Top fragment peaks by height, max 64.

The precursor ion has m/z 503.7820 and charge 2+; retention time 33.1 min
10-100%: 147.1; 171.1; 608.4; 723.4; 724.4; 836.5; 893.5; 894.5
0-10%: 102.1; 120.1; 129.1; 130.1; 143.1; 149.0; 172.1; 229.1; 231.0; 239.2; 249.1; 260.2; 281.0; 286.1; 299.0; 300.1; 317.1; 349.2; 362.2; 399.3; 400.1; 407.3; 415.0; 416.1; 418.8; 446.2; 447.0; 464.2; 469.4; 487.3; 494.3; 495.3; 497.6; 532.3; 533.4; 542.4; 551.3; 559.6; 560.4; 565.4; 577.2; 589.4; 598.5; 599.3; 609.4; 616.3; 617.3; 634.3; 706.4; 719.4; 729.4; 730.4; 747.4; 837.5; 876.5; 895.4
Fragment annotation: y1 147.1 | y2 260.2 | y3 407.3 | y4 494.3 | y5 608.4 | y6 723.4 | y7 836.5 | y7^2+ 418.8 | y8 893.5 | b2 171.1 | b4 399.3 | b7 747.4 | y1-H2O 129.1 | y6-NH3 706.4 | y8-NH3 876.5 | b7-H2O 729.4 | b7-NH3 730.4 | a2 143.1 | imm F 120.1 | y5 iso1 609.4 | y6 iso1 724.4 | y7 iso1 837.5 | y8 iso1 894.5
Potential peptides:
* IGIDNSFIK, probability 99%
Modified residues: none | Matched intensity: 76% | Protein match: Acetate kinase (ackA, B8I447) | Location: 34-42 | Species: Ruminiclostridium cellulolyticum | Precursor neutral mass: 1005.549 Da | Stretches of unproven order: none

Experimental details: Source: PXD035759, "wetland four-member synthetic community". The sample: organism: Ruminiclostridium cellulolyticum + Desulfovibrio vulgaris + Methanospirillum hungatei + Methanosaeta concilii; strain: H10 + Hildenborough + JF-1 + GP6; material: cells (quad-culture cell pellet); medium: modified VM medium with 10 g/L cellulose. Digested with trypsin. Run on LTQ Orbitrap Elite, fragmented with HCD. Fragments were measured at unit resolution, so match them within 0.5 m/z.